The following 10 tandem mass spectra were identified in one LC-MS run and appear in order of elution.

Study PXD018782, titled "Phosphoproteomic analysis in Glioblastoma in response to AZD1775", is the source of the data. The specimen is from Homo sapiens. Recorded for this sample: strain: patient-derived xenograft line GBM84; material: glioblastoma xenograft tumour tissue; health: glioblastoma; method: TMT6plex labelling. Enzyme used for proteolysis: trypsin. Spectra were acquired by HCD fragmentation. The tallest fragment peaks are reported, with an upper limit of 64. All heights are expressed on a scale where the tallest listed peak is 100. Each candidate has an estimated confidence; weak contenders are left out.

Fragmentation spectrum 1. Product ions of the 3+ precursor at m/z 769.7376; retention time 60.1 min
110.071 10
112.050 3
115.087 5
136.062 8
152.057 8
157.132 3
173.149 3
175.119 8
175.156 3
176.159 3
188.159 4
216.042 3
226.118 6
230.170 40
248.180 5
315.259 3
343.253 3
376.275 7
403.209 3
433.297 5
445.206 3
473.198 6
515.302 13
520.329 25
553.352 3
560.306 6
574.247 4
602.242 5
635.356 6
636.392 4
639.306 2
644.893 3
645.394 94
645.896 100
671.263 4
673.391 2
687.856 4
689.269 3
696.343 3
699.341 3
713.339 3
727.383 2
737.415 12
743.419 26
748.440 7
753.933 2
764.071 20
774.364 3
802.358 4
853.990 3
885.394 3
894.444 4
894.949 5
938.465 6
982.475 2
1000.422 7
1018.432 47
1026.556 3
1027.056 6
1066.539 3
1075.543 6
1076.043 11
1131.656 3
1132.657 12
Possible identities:
1) [TMT6plex]-Y[Phospho]ESLTDPSK[TMT6plex]LDSGK[TMT6plex]: 90%
Share of listed intensity explained: 66%
Peak assignments:
110.071 10 n/a
112.050 3 n/a
115.087 5 n/a
136.062 8 n/a
152.057 8 n/a
157.132 3 n/a
173.149 3 n/a
175.119 8 n/a
175.156 3 n/a
176.159 3 n/a
188.159 4 n/a
216.042 3 Y(ph) immonium
226.118 6 n/a
230.170 40 whole tag
248.180 5 n/a
315.259 3 n/a
343.253 3 n/a
376.275 7 y1
403.209 3 n/a
433.297 5 y2
445.206 3 a1
473.198 6 b1
515.302 13 n/a
520.329 25 y3
553.352 3 y6²⁺
560.306 6 n/a
574.247 4 a2
602.242 5 b2
635.356 6 y4
636.392 4 y8-H2O²⁺
639.306 2 n/a
644.893 3 n/a
645.394 94 y8²⁺
645.896 100 y8²⁺ M+1
671.263 4 b3-H2O
673.391 2 n/a
687.856 4 n/a
689.269 3 b3
696.343 3 n/a
699.341 3 n/a
713.339 3 n/a
727.383 2 n/a
737.415 12 n/a
743.419 26 n/a
748.440 7 y5
753.933 2 n/a
764.071 20 precursor-NH3³⁺
774.364 3 a4
802.358 4 b4
853.990 3 n/a
885.394 3 b5-H2O
894.444 4 b11²⁺
894.949 5 b11²⁺ M+1
938.465 6 n/a
982.475 2 n/a
1000.422 7 b6-H2O
1018.432 47 b6
1026.556 3 n/a
1027.056 6 n/a
1066.539 3 n/a
1075.543 6 n/a
1076.043 11 n/a
1131.656 3 n/a
1132.657 12 n/a

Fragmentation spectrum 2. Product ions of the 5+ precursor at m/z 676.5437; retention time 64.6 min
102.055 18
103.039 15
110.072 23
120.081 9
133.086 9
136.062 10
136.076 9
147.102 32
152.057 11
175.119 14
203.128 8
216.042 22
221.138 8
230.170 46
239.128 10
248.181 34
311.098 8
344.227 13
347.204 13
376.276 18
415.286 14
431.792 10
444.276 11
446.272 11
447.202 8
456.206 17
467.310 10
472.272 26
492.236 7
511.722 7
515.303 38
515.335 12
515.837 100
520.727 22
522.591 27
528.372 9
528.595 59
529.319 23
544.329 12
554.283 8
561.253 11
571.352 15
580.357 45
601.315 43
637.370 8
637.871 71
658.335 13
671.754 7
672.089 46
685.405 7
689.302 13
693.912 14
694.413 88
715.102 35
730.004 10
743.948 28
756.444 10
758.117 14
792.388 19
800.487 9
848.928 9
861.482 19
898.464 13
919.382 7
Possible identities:
1) [TMT6plex]-GNAEGS[Phospho]S[Phospho]DEEGK[TMT6plex]LVIDEPAK[TMT6plex]EK[TMT6plex]: 99%
Share of listed intensity explained: 53%
Protein's organism: Homo sapiens
Peak assignments:
102.055 18 E immonium
103.039 15 n/a
110.072 23 n/a
120.081 9 n/a
133.086 9 n/a
136.062 10 n/a
136.076 9 n/a
147.102 32 n/a
152.057 11 n/a
175.119 14 n/a
203.128 8 n/a
216.042 22 n/a
221.138 8 n/a
230.170 46 whole tag
239.128 10 n/a
248.181 34 n/a
311.098 8 n/a
344.227 13 y5³⁺
347.204 13 n/a
376.276 18 y1
415.286 14 int(GK[TMT6plex])
431.792 10 y3²⁺
444.276 11 a3
446.272 11 n/a
447.202 8 n/a
456.206 17 n/a
467.310 10 y4²⁺
472.272 26 b3
492.236 7 n/a
511.722 7 n/a
515.303 38 n/a
515.335 12 n/a
515.837 100 y5²⁺
520.727 22 n/a
522.591 27 n/a
528.372 9 int(GK[TMT6plex]L)
528.595 59 n/a
529.319 23 n/a
544.329 12 int(EGK[TMT6plex])
554.283 8 n/a
561.253 11 n/a
571.352 15 y6-H2O²⁺
580.357 45 y6²⁺
601.315 43 b4
637.370 8 n/a
637.871 71 y7²⁺
658.335 13 b5
671.754 7 n/a
672.089 46 y12³⁺
685.405 7 y8-H2O²⁺
689.302 13 n/a
693.912 14 n/a
694.413 88 y8²⁺
715.102 35 y13³⁺
730.004 10 n/a
743.948 28 y9²⁺
756.444 10 n/a
758.117 14 y14³⁺
792.388 19 n/a
800.487 9 y10²⁺
848.928 9 n/a
861.482 19 n/a
898.464 13 n/a
919.382 7 n/a

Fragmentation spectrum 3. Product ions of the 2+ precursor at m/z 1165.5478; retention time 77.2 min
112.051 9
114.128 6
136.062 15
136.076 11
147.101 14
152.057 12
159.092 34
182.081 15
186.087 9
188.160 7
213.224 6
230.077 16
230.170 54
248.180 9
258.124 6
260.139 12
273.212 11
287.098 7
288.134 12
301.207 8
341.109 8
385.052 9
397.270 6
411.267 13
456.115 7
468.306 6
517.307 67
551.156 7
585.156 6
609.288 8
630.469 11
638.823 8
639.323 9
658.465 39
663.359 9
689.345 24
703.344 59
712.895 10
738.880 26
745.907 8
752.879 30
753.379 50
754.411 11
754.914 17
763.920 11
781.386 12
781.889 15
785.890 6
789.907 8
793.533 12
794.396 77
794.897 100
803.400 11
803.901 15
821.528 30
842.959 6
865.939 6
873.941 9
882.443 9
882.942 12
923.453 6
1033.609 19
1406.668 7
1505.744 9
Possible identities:
1) [TMT6plex]-AK[TMT6plex]YPDY[Phospho]EVTWANDGY: 90%
2) [TMT6plex]-AK[TMT6plex]YPDYEVT[Phospho]WANDGY: 10%
Share of listed intensity explained: 61%
Protein's organism: Homo sapiens
Peak assignments (best match):
112.051 9 n/a
114.128 6 n/a
136.062 15 n/a
136.076 11 Y immonium
147.101 14 n/a
152.057 12 n/a
159.092 34 W immonium
182.081 15 y1
186.087 9 int(AN)
188.160 7 n/a
213.224 6 n/a
230.077 16 int(ND)
230.170 54 whole tag
248.180 9 n/a
258.124 6 int(WA)
260.139 12 int(TW-CO)
273.212 11 a1
287.098 7 int(NDG)
288.134 12 int(TW)
301.207 8 b1
341.109 8 n/a
385.052 9 n/a
397.270 6 n/a
411.267 13 n/a
456.115 7 int(PDY[Phospho])
468.306 6 n/a
517.307 67 n/a
551.156 7 n/a
585.156 6 int(PDY[Phospho]E)
609.288 8 n/a
630.469 11 a2
638.823 8 n/a
639.323 9 n/a
658.465 39 b2
663.359 9 n/a
689.345 24 n/a
703.344 59 b7²⁺
712.895 10 n/a
738.880 26 n/a
745.907 8 n/a
752.879 30 b8²⁺
753.379 50 b8²⁺ M+1
754.411 11 n/a
754.914 17 n/a
763.920 11 n/a
781.386 12 n/a
781.889 15 n/a
785.890 6 n/a
789.907 8 n/a
793.533 12 a3
794.396 77 b9-H2O²⁺
794.897 100 b9-H2O²⁺ M+1
803.400 11 b9²⁺
803.901 15 b9²⁺ M+1
821.528 30 b3
842.959 6 n/a
865.939 6 n/a
873.941 9 n/a
882.443 9 n/a
882.942 12 n/a
923.453 6 b11-NH3²⁺
1033.609 19 b5
1406.668 7 n/a
1505.744 9 n/a

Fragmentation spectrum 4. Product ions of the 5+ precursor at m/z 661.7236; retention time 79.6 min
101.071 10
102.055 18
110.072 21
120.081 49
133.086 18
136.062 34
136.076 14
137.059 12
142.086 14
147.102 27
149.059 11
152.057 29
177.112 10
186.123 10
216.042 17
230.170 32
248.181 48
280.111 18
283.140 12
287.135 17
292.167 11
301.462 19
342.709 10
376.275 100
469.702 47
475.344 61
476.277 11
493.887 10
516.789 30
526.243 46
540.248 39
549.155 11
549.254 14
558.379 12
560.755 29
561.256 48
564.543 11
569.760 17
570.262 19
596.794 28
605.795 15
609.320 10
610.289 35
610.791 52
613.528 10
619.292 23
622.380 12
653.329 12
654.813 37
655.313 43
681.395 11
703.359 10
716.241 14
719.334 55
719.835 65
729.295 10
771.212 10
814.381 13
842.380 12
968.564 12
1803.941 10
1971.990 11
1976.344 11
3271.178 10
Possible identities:
1) [TMT6plex]-AY[Phospho]HEQLSVAEITNAC[Carbamidomethyl]FEPANQM[Oxidation]VK[TMT6plex]: 90%
Share of listed intensity explained: 58%
Peak assignments:
101.071 10 Q immonium
102.055 18 E immonium
110.072 21 H immonium
120.081 49 F immonium
133.086 18 n/a
136.062 34 n/a
136.076 14 Y immonium
137.059 12 n/a
142.086 14 n/a
147.102 27 n/a
149.059 11 n/a
152.057 29 n/a
177.112 10 n/a
186.123 10 n/a
216.042 17 Y(ph) immonium
230.170 32 whole tag
248.181 48 n/a
280.111 18 n/a
283.140 12 int(PAN)
287.135 17 int(TNA)
292.167 11 n/a
301.462 19 n/a
342.709 10 n/a
376.275 100 y1
469.702 47 b5²⁺
475.344 61 y2
476.277 11 n/a
493.887 10 n/a
516.789 30 y7²⁺
526.243 46 b6²⁺
540.248 39 n/a
549.155 11 n/a
549.254 14 n/a
558.379 12 y3-CH4SO
560.755 29 b7-H2O²⁺
561.256 48 n/a
564.543 11 n/a
569.760 17 b7²⁺
570.262 19 b7²⁺ M+1
596.794 28 n/a
605.795 15 n/a
609.320 10 n/a
610.289 35 b8-H2O²⁺
610.791 52 b8-H2O²⁺ M+1
613.528 10 n/a
619.292 23 b8²⁺
622.380 12 y3
653.329 12 n/a
654.813 37 b9²⁺
655.313 43 b9²⁺ M+1
681.395 11 n/a
703.359 10 n/a
716.241 14 n/a
719.334 55 b10²⁺
719.835 65 b10²⁺ M+1
729.295 10 n/a
771.212 10 n/a
814.381 13 n/a
842.380 12 n/a
968.564 12 n/a
1803.941 10 n/a
1971.990 11 n/a
1976.344 11 n/a
3271.178 10 n/a

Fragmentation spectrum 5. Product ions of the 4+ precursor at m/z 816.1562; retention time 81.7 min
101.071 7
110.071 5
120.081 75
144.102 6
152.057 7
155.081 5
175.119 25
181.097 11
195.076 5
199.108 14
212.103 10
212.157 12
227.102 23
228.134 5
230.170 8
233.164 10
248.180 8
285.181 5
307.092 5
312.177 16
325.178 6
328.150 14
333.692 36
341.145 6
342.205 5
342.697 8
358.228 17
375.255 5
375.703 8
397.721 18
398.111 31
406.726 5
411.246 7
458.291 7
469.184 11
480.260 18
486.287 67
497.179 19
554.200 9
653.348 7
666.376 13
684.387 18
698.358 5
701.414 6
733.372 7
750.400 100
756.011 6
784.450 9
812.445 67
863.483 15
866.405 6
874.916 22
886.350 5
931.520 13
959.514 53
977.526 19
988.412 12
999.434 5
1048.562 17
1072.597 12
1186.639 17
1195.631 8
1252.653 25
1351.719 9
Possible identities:
1) [TMT6plex]-QQPTQFINPETPGY[Phospho]VGFANLPNQVHR: 98%
Share of listed intensity explained: 80%
Protein's organism: Homo sapiens
Peak assignments:
101.071 7 Q immonium
110.071 5 H immonium
120.081 75 F immonium
144.102 6 n/a
152.057 7 n/a
155.081 5 int(PG)
175.119 25 y1
181.097 11 int(PT-H2O)
195.076 5 n/a
199.108 14 int(PT)
212.103 10 int(NP)
212.157 12 n/a
227.102 23 int(PE)
228.134 5 int(IN)
230.170 8 whole tag
233.164 10 n/a
248.180 8 n/a
285.181 5 n/a
307.092 5 n/a
312.177 16 y2
325.178 6 n/a
328.150 14 int(PET)
333.692 36 n/a
341.145 6 int(NPE)
342.205 5 n/a
342.697 8 n/a
358.228 17 b1
375.255 5 n/a
375.703 8 y6²⁺
397.721 18 n/a
398.111 31 int(PGY[Phospho])
406.726 5 n/a
411.246 7 y3
458.291 7 a2
469.184 11 n/a
480.260 18 n/a
486.287 67 b2
497.179 19 int(PGY[Phospho]V)
554.200 9 int(PGY[Phospho]VG)
653.348 7 y5
666.376 13 b4-H2O
684.387 18 b4
698.358 5 n/a
701.414 6 n/a
733.372 7 y6-NH3
750.400 100 y6
756.011 6 n/a
784.450 9 a5
812.445 67 b5
863.483 15 y7
866.405 6 y15-NH3²⁺
874.916 22 y15²⁺
886.350 5 n/a
931.520 13 a6
959.514 53 b6
977.526 19 y8
988.412 12 n/a
999.434 5 n/a
1048.562 17 y9
1072.597 12 b7
1186.639 17 b8
1195.631 8 y10
1252.653 25 y11
1351.719 9 y12

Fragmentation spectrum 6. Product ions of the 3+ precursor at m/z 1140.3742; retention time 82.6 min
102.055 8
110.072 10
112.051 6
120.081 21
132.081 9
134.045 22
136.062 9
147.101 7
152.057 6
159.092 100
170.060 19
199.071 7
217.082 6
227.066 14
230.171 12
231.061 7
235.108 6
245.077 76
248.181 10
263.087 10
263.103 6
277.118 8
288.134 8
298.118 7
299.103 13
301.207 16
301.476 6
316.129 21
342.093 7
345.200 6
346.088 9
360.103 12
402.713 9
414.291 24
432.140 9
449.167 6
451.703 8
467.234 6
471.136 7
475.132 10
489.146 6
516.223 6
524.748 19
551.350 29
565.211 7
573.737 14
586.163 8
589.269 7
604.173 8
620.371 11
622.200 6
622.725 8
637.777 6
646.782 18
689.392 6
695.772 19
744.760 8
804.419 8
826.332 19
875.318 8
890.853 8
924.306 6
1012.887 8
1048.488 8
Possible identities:
1) [TMT6plex]-AIHS[Phospho]S[Phospho]DEDEDEDDEEDFEDDDEWED: 99%
Share of listed intensity explained: 66%
Protein's organism: Homo sapiens
Peak assignments:
102.055 8 E immonium
110.072 10 H immonium
112.051 6 n/a
120.081 21 F immonium
132.081 9 n/a
134.045 22 y1
136.062 9 n/a
147.101 7 n/a
152.057 6 n/a
159.092 100 W immonium
170.060 19 n/a
199.071 7 n/a
217.082 6 n/a
227.066 14 n/a
230.171 12 whole tag
231.061 7 int(DD)
235.108 6 int(DF-CO)
245.077 76 y2-H2O
248.181 10 n/a
263.087 10 y2
263.103 6 int(DF)
277.118 8 int(FE)
288.134 8 int(EW-CO)
298.118 7 int(EW-H2O)
299.103 13 n/a
301.207 16 b1
301.476 6 n/a
316.129 21 int(EW)
342.093 7 int(DED-H2O)
345.200 6 n/a
346.088 9 int(DDD)
360.103 12 int(DED)
402.713 9 n/a
414.291 24 b2
432.140 9 n/a
449.167 6 y3
451.703 8 b6-H3PO4²⁺
467.234 6 n/a
471.136 7 n/a
475.132 10 int(DEDD)
489.146 6 int(DEDE)
516.223 6 b7-H3PO4²⁺
524.748 19 n/a
551.350 29 b3
565.211 7 b7²⁺
573.737 14 b8-H3PO4²⁺
586.163 8 n/a
589.269 7 n/a
604.173 8 n/a
620.371 11 b4-H3PO4
622.200 6 n/a
622.725 8 b8²⁺
637.777 6 n/a
646.782 18 n/a
689.392 6 n/a
695.772 19 b10-H3PO4²⁺
744.760 8 b10²⁺
804.419 8 n/a
826.332 19 n/a
875.318 8 b13-H3PO4²⁺
890.853 8 n/a
924.306 6 b13²⁺
1012.887 8 n/a
1048.488 8 n/a

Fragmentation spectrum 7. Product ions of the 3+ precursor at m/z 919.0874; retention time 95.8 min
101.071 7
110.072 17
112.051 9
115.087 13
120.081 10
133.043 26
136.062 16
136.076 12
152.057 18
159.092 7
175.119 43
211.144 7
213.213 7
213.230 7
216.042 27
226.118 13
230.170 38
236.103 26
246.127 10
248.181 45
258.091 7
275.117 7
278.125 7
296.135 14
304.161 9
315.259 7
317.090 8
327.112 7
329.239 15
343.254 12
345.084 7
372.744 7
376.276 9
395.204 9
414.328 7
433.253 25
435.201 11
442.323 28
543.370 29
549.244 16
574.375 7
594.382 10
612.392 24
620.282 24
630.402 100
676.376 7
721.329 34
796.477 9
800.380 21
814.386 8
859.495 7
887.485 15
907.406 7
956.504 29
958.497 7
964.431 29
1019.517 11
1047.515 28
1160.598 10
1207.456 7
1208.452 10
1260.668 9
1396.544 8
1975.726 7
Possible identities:
1) [TMT6plex]-LVTSPC[Carbamidomethyl]C[Carbamidomethyl]IVTSTY[Phospho]GWTANMER: 90%
Share of listed intensity explained: 57%
Protein's organism: Homo sapiens
Peak assignments:
101.071 7 n/a
110.072 17 n/a
112.051 9 n/a
115.087 13 n/a
120.081 10 n/a
133.043 26 C(cam) immonium
136.062 16 n/a
136.076 12 Y immonium
152.057 18 n/a
159.092 7 W immonium
175.119 43 y1
211.144 7 n/a
213.213 7 n/a
213.230 7 n/a
216.042 27 Y(ph) immonium
226.118 13 n/a
230.170 38 whole tag
236.103 26 n/a
246.127 10 n/a
248.181 45 n/a
258.091 7 int(PC[Carbamidomethyl])
275.117 7 n/a
278.125 7 n/a
296.135 14 n/a
304.161 9 y2
315.259 7 a1
317.090 8 int(TY[Phospho]-CO)
327.112 7 n/a
329.239 15 n/a
343.254 12 b1
345.084 7 int(TY[Phospho])
372.744 7 n/a
376.276 9 n/a
395.204 9 n/a
414.328 7 a2
433.253 25 n/a
435.201 11 y3
442.323 28 b2
543.370 29 b3
549.244 16 y4
574.375 7 n/a
594.382 10 n/a
612.392 24 b4-H2O
620.282 24 y5
630.402 100 b4
676.376 7 n/a
721.329 34 y6
796.477 9 n/a
800.380 21 n/a
814.386 8 n/a
859.495 7 a6
887.485 15 b6
907.406 7 y7
956.504 29 n/a
958.497 7 n/a
964.431 29 y8
1019.517 11 a7
1047.515 28 b7
1160.598 10 b8
1207.456 7 y9
1208.452 10 n/a
1260.668 9 n/a
1396.544 8 n/a
1975.726 7 n/a

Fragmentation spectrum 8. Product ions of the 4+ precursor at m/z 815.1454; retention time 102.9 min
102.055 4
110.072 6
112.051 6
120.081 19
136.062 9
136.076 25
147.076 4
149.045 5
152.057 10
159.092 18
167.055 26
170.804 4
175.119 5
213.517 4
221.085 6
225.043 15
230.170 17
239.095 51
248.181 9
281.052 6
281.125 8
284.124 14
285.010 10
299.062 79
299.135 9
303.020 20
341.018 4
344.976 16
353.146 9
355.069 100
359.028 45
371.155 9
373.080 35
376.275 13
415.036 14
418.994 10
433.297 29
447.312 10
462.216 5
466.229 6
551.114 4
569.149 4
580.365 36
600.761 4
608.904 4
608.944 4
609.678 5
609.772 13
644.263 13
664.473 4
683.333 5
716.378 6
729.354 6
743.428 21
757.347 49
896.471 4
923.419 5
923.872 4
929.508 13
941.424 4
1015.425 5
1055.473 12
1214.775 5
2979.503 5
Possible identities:
1) [TMT6plex]-NGY[Phospho]IPSNYVAPADSIQAEEWYFGK[TMT6plex]: 90%
Share of listed intensity explained: 35%
Protein's organism: Homo sapiens
Peak assignments:
102.055 4 E immonium
110.072 6 n/a
112.051 6 n/a
120.081 19 F immonium
136.062 9 n/a
136.076 25 Y immonium
147.076 4 n/a
149.045 5 n/a
152.057 10 n/a
159.092 18 W immonium
167.055 26 n/a
170.804 4 n/a
175.119 5 n/a
213.517 4 n/a
221.085 6 n/a
225.043 15 n/a
230.170 17 whole tag
239.095 51 n/a
248.181 9 n/a
281.052 6 n/a
281.125 8 int(PSN-H2O)
284.124 14 int(PAD)
285.010 10 n/a
299.062 79 n/a
299.135 9 int(PSN)
303.020 20 n/a
341.018 4 n/a
344.976 16 n/a
353.146 9 n/a
355.069 100 n/a
359.028 45 n/a
371.155 9 int(PADS)
373.080 35 n/a
376.275 13 y1
415.036 14 n/a
418.994 10 n/a
433.297 29 y2
447.312 10 n/a
462.216 5 n/a
466.229 6 n/a
551.114 4 n/a
569.149 4 n/a
580.365 36 y3
600.761 4 n/a
608.904 4 n/a
608.944 4 n/a
609.678 5 n/a
609.772 13 n/a
644.263 13 b3
664.473 4 n/a
683.333 5 n/a
716.378 6 n/a
729.354 6 a4
743.428 21 y4
757.347 49 b4
896.471 4 n/a
923.419 5 b6-H2O
923.872 4 n/a
929.508 13 y5
941.424 4 b6
1015.425 5 n/a
1055.473 12 b7
1214.775 5 n/a
2979.503 5 n/a

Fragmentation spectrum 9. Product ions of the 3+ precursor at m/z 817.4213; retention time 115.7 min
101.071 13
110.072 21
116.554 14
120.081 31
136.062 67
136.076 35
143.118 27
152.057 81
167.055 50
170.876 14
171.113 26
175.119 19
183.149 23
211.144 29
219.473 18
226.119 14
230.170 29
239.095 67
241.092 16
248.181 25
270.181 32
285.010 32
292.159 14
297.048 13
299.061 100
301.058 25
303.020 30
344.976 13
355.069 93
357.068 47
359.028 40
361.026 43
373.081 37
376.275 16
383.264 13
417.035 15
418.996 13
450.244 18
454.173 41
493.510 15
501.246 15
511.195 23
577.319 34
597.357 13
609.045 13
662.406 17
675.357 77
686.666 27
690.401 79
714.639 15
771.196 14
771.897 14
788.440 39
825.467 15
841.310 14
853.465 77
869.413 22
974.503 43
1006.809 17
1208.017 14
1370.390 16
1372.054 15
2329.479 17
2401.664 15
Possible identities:
1) [TMT6plex]-SPYLYPLY[Phospho]GLGELPQGFAR: 90%
Share of listed intensity explained: 32%
Peak assignments:
101.071 13 Q immonium
110.072 21 n/a
116.554 14 n/a
120.081 31 F immonium
136.062 67 n/a
136.076 35 Y immonium
143.118 27 n/a
152.057 81 n/a
167.055 50 n/a
170.876 14 n/a
171.113 26 n/a
175.119 19 y1
183.149 23 n/a
211.144 29 n/a
219.473 18 n/a
226.119 14 n/a
230.170 29 whole tag
239.095 67 n/a
241.092 16 n/a
248.181 25 n/a
270.181 32 n/a
285.010 32 n/a
292.159 14 n/a
297.048 13 n/a
299.061 100 n/a
301.058 25 n/a
303.020 30 n/a
344.976 13 n/a
355.069 93 n/a
357.068 47 n/a
359.028 40 n/a
361.026 43 n/a
373.081 37 n/a
376.275 16 n/a
383.264 13 n/a
417.035 15 n/a
418.996 13 n/a
450.244 18 y4
454.173 41 int(PLY[Phospho])
493.510 15 n/a
501.246 15 int(PQGFA)
511.195 23 int(PLY[Phospho]G)
577.319 34 b3
597.357 13 n/a
609.045 13 n/a
662.406 17 a4
675.357 77 y6
686.666 27 n/a
690.401 79 b4
714.639 15 n/a
771.196 14 n/a
771.897 14 n/a
788.440 39 y7
825.467 15 a5
841.310 14 n/a
853.465 77 b5
869.413 22 n/a
974.503 43 y9
1006.809 17 n/a
1208.017 14 n/a
1370.390 16 n/a
1372.054 15 n/a
2329.479 17 n/a
2401.664 15 n/a

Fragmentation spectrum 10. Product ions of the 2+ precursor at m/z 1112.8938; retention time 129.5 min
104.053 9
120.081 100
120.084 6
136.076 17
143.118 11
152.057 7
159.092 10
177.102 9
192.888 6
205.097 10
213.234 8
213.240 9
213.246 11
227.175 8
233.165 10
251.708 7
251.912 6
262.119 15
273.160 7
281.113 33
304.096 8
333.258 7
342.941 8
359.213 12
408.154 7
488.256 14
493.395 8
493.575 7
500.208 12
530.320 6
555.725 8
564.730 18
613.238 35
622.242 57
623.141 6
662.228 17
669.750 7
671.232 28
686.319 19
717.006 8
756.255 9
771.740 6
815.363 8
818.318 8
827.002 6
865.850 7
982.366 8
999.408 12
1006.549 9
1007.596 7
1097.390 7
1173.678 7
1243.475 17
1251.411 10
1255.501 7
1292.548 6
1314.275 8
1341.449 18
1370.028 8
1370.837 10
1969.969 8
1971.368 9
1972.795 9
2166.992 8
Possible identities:
1) [TMT6plex]-EES[Phospho]EES[Phospho]DEDMGFGLFD: 99%
Share of listed intensity explained: 31%
Peak assignments:
104.053 9 M immonium
120.081 100 F immonium
120.084 6 n/a
136.076 17 n/a
143.118 11 n/a
152.057 7 n/a
159.092 10 n/a
177.102 9 n/a
192.888 6 n/a
205.097 10 n/a
213.234 8 n/a
213.240 9 n/a
213.246 11 n/a
227.175 8 n/a
233.165 10 n/a
251.708 7 n/a
251.912 6 n/a
262.119 15 int(GFG)
273.160 7 n/a
281.113 33 y2
304.096 8 int(DMG)
333.258 7 n/a
342.941 8 n/a
359.213 12 b1
408.154 7 n/a
488.256 14 b2
493.395 8 n/a
493.575 7 n/a
500.208 12 n/a
530.320 6 n/a
555.725 8 n/a
564.730 18 n/a
613.238 35 n/a
622.242 57 n/a
623.141 6 n/a
662.228 17 n/a
669.750 7 n/a
671.232 28 n/a
686.319 19 b4-H3PO4
717.006 8 n/a
756.255 9 n/a
771.740 6 n/a
815.363 8 b5-H3PO4
818.318 8 n/a
827.002 6 n/a
865.850 7 n/a
982.366 8 b6-H3PO4
999.408 12 n/a
1006.549 9 n/a
1007.596 7 n/a
1097.390 7 b7-H3PO4
1173.678 7 n/a
1243.475 17 n/a
1251.411 10 n/a
1255.501 7 n/a
1292.548 6 n/a
1314.275 8 n/a
1341.449 18 b9-H3PO4
1370.028 8 n/a
1370.837 10 n/a
1969.969 8 n/a
1971.368 9 n/a
1972.795 9 n/a
2166.992 8 n/a